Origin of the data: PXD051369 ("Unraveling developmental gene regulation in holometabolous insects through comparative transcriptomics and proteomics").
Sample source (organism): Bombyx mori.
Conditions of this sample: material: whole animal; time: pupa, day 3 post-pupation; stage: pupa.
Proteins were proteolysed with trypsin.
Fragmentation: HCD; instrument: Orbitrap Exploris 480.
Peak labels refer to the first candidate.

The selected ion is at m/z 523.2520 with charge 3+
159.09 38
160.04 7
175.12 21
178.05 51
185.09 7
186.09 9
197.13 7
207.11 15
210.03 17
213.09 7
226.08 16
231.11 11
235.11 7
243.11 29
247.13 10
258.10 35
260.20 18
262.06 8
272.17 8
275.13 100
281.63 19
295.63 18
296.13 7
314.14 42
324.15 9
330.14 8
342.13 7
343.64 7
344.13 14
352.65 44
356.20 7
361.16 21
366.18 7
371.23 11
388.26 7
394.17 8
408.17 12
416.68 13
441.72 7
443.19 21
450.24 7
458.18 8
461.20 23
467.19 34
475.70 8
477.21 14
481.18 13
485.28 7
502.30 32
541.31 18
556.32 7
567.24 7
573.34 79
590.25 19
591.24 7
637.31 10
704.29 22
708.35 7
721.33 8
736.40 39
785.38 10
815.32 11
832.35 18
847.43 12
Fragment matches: {"immonium W": 159.09, "int. AN": 186.09, "int. YA-CO": 207.11, "b3^2+": 231.11, "int. YA": 235.11, "int. NQ": 243.11, "y2": 260.20, "b2": 275.13, "b4^2+": 295.63, "int. ANQ": 314.14, "int. HW": 324.15, "b5-H2O^2+": 343.64, "b5-NH3^2+": 344.13, "b5^2+": 352.65, "int. NQI": 356.20, "y3-NH3": 371.23, "y3": 388.26, "b6-NH3^2+": 408.17, "b6^2+": 416.68, "b3-H2O": 443.19, "b3": 461.20, "int. NQYA": 477.21, "y4-NH3": 485.28, "y4": 502.30, "y5": 573.34, "b4": 590.25, "b5": 704.29, "y6": 736.40, "b6-NH3": 815.32, "b6": 832.35, "y7-NH3": 847.43}
Peptide call: HHWENQYANQIK (prob. 0.99)
PTMs: none | Chemical formula: C70H98N22O20 | Error: +0.9 ppm | Explained intensity: 63% | Backbone bonds with an ion: 9 of 11 | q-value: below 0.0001 | From protein: E1 ubiquitin-activating enzyme (A0A8R2AJ07) | Neutral mass: 1566.734 Da | Residues the ladder does not order: I11-K12